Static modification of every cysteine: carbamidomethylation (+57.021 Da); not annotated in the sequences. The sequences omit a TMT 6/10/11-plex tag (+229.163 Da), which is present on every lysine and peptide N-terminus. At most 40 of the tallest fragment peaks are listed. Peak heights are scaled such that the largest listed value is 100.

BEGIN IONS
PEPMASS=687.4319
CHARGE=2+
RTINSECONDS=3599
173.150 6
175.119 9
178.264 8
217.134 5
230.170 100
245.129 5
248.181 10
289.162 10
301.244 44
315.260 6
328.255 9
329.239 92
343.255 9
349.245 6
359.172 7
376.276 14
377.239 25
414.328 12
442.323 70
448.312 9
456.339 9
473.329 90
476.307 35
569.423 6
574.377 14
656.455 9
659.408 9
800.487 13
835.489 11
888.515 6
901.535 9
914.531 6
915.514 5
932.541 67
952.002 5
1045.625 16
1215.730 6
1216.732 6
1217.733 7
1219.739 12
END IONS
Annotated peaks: 376.28 -> y1, 473.33 -> y2, 574.38 -> y3, 835.49 -> y5, 932.54 -> y6, 1045.63 -> y7, 329.24 -> b1, 442.32 -> b2, 800.49 -> b5, 901.54 -> b6, 914.53 -> y6-H2O, 915.51 -> y6-NH3, 301.24 -> a1, 414.33 -> a2, 217.13 -> int. PF-CO, 245.13 -> int. PF, 359.17 -> int. PFN, 230.17 -> whole tag
Leading candidate: VLPFNTPK
P(correct): 99%
Chemical formula: C60[13C]8H110N12[15N]2O15 | Precursor mass error: +0.6 ppm | Share of listed intensity explained: 73% | Bonds covered: 6 of 7 | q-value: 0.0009 | Protein: Coiled-coil domain containing 124 (Ccdc124, G3H4B6) | Position in protein: 210-217 | Organism: Cricetulus griseus | Measured neutral mass: 1372.849 Da

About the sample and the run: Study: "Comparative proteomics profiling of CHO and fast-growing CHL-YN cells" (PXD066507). The biological source of the sample is Cricetulus griseus. Experimental condition: tmt channels: CHO-K1-IgG cells, CHL-YN-IgG cells, lung tissue (triplicates); fraction: 23. Proteins were cut into peptides with trypsin. MS instrument: Orbitrap Fusion Lumos | fragmentation: HCD.